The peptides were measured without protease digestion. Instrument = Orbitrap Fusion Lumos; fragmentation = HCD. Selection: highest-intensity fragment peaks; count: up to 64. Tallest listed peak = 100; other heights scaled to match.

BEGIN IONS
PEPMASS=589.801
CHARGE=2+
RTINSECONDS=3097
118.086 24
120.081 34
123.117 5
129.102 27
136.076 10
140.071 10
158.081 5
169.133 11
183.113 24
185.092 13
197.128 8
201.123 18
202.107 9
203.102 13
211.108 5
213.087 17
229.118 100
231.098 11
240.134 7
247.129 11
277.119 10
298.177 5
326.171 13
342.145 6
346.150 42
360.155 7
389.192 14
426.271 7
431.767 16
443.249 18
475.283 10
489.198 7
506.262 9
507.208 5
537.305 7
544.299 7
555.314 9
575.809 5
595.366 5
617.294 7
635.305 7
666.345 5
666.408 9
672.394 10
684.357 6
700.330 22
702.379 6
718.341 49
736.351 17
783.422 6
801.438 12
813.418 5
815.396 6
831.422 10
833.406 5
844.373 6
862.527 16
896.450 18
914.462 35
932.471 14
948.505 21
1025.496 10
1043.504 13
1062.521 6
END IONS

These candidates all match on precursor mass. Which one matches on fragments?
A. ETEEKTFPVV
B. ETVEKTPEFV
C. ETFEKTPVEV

C, i.e. ETFEKTPVEV. The counts of b and y ions that match are 3 for A, 4 for B and 13 for C.

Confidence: 99%
What each peak is: 229.118 y2-H2O; 718.341 b6-H2O; 914.462 b8-H2O; 120.081 immonium F; 118.086 y1; 948.505 y8; 443.249 y4; 736.351 b6; 213.087 b2-H2O; 932.471 b8; 326.171 int. PVE; 1043.504 b9-H2O; 203.102 a2; 801.438 y7; 247.129 y2; 231.098 b2; 169.133 int. PV-CO; 277.119 int. FE; 672.394 y6; 506.262 int. TFEK; 197.128 int. PV; 360.155 b3-H2O; 617.294 b5-H2O; 426.271 int. KTPV; 489.198 b4-H2O; 635.305 b5; 544.299 y5; 815.396 b7-H2O; 783.422 y7-H2O; 298.177 int. TPV; 507.208 b4; 833.406 b7